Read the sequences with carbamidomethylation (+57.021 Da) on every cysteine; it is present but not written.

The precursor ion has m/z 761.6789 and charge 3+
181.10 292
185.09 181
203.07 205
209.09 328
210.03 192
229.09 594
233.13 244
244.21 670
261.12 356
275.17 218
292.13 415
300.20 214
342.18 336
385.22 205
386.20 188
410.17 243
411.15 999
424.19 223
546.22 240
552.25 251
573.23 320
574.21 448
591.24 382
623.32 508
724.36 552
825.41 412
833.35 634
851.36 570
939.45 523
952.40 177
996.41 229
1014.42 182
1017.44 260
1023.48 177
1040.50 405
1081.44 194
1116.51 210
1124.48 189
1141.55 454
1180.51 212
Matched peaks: y2 (275.17), y5 (623.32), y6 (724.36), y7 (825.41), y8 (939.45), y9 (1040.50), y10 (1141.55), b5 (591.24), b7 (851.36), b8 (1014.42), y3-H2O (385.22), y3-NH3 (386.20), y9-NH3 (1023.48), b2-NH3 (209.09), b4-H2O (410.17), b4-NH3 (411.15), b5-H2O (573.23), b5-NH3 (574.21), b7-H2O (833.35), b8-H2O (996.41), PS internal (185.09), SD internal (203.07), YP-CO internal (233.13), YP internal (261.12), YQ internal (292.13), YPY internal (424.19), PYYQ internal (552.25)
Proposed peptide: QPSDYPYYQTTNTTGYQQK
Estimated probability: 0.99
Other candidates: none in contention
PTMs: none
Theoretical neutral mass: 2282.0128 Da
Precursor error: +0.9 ppm
Observed mass: 2282.015 Da

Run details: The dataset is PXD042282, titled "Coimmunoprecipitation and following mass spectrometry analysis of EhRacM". The sample was obtained from Entamoeba histolytica HM-1:IMSS. Conditions of this sample: strain: HM-1:IMSS; material: trophozoites; genotype: empty vector (pEhEx-HA mock); treatment: DSP crosslinking; medium: BIS medium; extract: anti-HA co-immunoprecipitation eluate. The proteins had been digested by trypsin. The instrument in this experiment was Orbitrap Fusion Lumos.